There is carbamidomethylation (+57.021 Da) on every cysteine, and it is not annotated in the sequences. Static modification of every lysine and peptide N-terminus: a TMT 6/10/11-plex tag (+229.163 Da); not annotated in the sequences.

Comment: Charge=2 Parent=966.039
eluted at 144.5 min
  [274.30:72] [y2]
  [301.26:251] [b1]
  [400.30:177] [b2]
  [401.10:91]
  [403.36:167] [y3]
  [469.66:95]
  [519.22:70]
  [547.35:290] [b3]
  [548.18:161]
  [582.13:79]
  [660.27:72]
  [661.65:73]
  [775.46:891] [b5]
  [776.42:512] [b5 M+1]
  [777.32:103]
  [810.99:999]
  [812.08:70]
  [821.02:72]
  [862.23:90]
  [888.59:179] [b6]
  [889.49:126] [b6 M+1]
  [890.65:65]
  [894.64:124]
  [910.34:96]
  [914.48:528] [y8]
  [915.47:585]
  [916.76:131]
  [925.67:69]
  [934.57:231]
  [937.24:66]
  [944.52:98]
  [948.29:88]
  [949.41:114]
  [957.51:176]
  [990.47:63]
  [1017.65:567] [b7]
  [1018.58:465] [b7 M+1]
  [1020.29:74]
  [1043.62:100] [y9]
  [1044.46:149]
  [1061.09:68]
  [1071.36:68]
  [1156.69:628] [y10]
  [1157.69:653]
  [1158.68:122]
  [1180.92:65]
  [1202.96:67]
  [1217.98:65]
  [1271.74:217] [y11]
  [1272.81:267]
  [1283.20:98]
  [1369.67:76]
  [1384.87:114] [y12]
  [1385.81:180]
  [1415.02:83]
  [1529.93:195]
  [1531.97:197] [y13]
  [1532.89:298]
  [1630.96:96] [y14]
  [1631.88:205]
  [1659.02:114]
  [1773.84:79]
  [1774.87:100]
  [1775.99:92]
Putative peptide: AVFLDLEPTVVDEVR - 99%
Elemental formula: C85[13C]4H144N19[15N]O27
Protein: Tubulin alpha chain (PAPYR_3322, A0ABQ8UMB2)
Residues whose order the peaks leave open: P8-D12, V14-R15

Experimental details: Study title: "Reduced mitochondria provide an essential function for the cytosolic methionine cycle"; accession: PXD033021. The sample was taken from Paratrimastix pyriformis. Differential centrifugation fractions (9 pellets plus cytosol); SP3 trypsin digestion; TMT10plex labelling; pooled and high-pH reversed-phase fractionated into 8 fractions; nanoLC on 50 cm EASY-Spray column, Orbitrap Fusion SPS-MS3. Experimental condition: material: cells; tmt channels: differential centrifugation subcellular fractions (LOPIT). Proteins were digested with trypsin. Spectra from Orbitrap Fusion, fragmentation method CID. Fragments were measured at unit resolution, so match them within 0.5 m/z.